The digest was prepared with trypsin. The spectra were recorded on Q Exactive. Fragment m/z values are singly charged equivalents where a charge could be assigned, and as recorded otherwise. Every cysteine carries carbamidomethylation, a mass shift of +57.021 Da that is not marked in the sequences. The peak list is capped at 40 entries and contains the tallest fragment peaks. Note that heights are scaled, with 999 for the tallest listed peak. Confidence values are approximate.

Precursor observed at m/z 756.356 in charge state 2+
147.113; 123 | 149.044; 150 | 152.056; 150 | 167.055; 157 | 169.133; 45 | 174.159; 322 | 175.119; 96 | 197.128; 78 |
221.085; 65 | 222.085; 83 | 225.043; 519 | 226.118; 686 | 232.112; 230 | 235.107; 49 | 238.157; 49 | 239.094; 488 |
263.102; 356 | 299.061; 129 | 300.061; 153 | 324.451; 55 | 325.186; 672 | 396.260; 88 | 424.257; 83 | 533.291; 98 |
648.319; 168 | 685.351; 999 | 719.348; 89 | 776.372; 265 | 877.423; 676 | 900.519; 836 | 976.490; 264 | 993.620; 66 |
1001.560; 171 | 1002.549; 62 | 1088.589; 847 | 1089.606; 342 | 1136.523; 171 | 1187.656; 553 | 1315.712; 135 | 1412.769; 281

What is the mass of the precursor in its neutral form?
1510.697 Da; that is (m/z − 1.00728) times 2.

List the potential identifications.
{"FDICVTGAN(deam)GSIEK": 0.98}

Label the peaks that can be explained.
147.113: y1 | 235.107: a2 | 263.102: b2 | 533.291: y5 | 648.319: y6 | 719.348: y7 | 776.372: y8 | 877.423: y9 | 976.490: y10 | 1136.523: y11